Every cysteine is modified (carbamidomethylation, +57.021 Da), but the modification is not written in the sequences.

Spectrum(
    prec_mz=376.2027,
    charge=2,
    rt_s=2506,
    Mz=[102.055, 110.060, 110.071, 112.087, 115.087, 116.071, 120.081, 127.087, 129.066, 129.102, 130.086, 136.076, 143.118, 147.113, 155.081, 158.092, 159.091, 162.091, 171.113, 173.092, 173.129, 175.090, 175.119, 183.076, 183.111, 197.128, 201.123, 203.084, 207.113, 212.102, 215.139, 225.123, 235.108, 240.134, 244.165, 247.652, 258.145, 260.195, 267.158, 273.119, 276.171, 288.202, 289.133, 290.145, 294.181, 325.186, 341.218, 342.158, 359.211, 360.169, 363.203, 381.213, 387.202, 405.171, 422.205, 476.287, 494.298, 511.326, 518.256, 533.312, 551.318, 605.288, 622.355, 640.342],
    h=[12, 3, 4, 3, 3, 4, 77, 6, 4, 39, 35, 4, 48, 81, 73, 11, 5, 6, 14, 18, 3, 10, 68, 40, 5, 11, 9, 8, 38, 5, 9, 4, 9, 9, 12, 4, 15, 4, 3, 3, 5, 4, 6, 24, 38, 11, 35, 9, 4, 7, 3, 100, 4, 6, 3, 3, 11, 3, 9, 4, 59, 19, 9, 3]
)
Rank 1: EAGLSFK
Confidence: confident
Next best: none
Calculated mass: 750.3912 Da | Precursor mass error: -0.5 ppm | Intensity explained: 65% | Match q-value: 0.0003
Fragment ions: a1 at 102.055 | imm F at 120.081 | int. AG at 129.066 | y1-H2O at 129.102 | y1-NH3 at 130.086 | int. GL-CO at 143.118 | y1 at 147.113 | int. GL at 171.113 | a2 at 173.092 | int. LS-CO at 173.129 | b2-H2O at 183.076 | int. LS-H2O at 183.111 | int. LS at 201.123 | int. SF-CO at 207.113 | int. SF at 235.108 | int. GLS-H2O at 240.134 | y4(2+) at 247.652 | int. GLS at 258.145 | y5-H2O(2+) at 267.158 | y2-H2O at 276.171 | y2 at 294.181 | y3-H2O at 363.203 | y3 at 381.213 | y4-H2O at 476.287 | y4 at 494.298 | y5-H2O at 533.312 | y5 at 551.318 | b6 at 605.288 | y6 at 622.355

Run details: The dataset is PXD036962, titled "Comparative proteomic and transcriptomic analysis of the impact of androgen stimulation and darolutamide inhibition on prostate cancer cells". The sample comes from Homo sapiens. Sample details: strain: VCaP; material: prostate cancer cell line. Proteins were subjected to digestion with trypsin. Fragmentation was carried out by HCD, with Q Exactive Plus as the instrument.